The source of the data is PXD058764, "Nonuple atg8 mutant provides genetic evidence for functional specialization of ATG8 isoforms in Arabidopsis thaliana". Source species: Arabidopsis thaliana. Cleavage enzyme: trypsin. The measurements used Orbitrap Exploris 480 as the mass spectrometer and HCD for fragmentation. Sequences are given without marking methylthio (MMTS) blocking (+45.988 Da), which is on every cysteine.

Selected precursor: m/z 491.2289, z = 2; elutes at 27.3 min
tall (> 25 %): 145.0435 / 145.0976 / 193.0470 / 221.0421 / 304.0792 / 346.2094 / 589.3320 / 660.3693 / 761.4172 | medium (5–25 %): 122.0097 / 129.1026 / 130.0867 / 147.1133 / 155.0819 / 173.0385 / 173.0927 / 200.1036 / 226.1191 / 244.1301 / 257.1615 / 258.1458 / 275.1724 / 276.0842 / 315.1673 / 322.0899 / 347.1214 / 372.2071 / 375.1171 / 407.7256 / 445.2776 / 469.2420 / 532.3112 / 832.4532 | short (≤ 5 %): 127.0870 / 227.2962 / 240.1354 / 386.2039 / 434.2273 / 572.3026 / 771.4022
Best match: CATAGSVAQK (confidence 99%)
Chemical formula: C38H68N12O14S2; Explained intensity: 88%; Cleavages seen: 9 of 9; Observed mass: 980.443 Da; Residues the ladder does not order: none
Marked peaks:
- y6, 589.33
- a2, 193.05
- y7, 660.37
- b2, 221.04
- y8, 761.42
- int(AT-CO), 145.10
- y3, 346.21
- b3-H2O, 304.08
- int(AT), 173.09
- a1, 122.01
- y2, 275.17
- y1, 147.11
- b3, 322.09
- y1-H2O, 129.10
- y2-NH3, 258.15
- y5, 532.31
- y9-H2O²⁺, 407.73
- y8-H2O²⁺, 372.21
- y4, 445.28
- int(AGSV), 315.17
- y2-H2O, 257.16
- y1-NH3, 130.09
- int(AT-H2O), 155.08
- int(ATA-H2O), 226.12
- b4-H2O, 375.12
- int(AQ), 200.10
- int(ATA), 244.13
- y9, 832.45
- y6-NH3, 572.30
- int(SVAQ), 386.20